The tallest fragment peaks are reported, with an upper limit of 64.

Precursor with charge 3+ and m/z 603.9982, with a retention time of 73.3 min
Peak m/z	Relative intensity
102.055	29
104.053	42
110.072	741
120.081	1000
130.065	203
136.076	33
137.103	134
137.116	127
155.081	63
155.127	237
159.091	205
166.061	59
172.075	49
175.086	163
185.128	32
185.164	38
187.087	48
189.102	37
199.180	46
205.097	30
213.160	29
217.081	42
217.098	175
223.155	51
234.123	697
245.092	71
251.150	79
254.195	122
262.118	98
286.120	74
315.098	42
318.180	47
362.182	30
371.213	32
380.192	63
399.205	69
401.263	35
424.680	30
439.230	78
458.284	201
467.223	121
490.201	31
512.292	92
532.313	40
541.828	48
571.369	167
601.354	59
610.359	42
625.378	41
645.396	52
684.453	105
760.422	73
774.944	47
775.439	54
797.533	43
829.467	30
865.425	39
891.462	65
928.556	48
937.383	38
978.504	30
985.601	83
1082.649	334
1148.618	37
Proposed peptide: NFSEIHPGMLLIGFVK[Label:13C(6)15N(2)] (prob. 0.99)
Modifications: a heavy SILAC label on K16
Mass error: -0.6 ppm
Backbone bonds with an ion: 11 of 15
Species: Homo sapiens
Measured neutral mass: 1808.973 Da
Identified fragments:
102.055 → E immonium
104.053 → M immonium
110.072 → H immonium
120.081 → F immonium
137.116 → y1-H2O
155.081 → internal PG
155.127 → y1
205.097 → internal GF
217.081 → internal SE
223.155 → internal IH-CO
234.123 → a2
245.092 → b2-NH3
251.150 → internal IH
254.195 → y2
262.118 → b2
286.120 → internal PGM
318.180 → internal IGF
362.182 → internal EIH-H2O
380.192 → internal EIH
399.205 → internal PGML
401.263 → y3
458.284 → y4
467.223 → internal SEIH
512.292 → internal PGMLL
541.828 → y10²⁺
571.369 → y5
610.359 → y11²⁺
684.453 → y6
774.944 → y14²⁺
797.533 → y7
985.601 → y9
1082.649 → y10

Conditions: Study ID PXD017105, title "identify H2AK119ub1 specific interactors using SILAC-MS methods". The sample derives from Homo sapiens. Recorded for this sample: strain: HEK293T; material: nuclear extract pull-down; extract: mononucleosome pull-down, in-gel digest; bait: H2AK119ub1 mononucleosome and unmodified H2A mononucleosome mixed. Cleavage enzyme: trypsin. Measured on Q Exactive (HCD).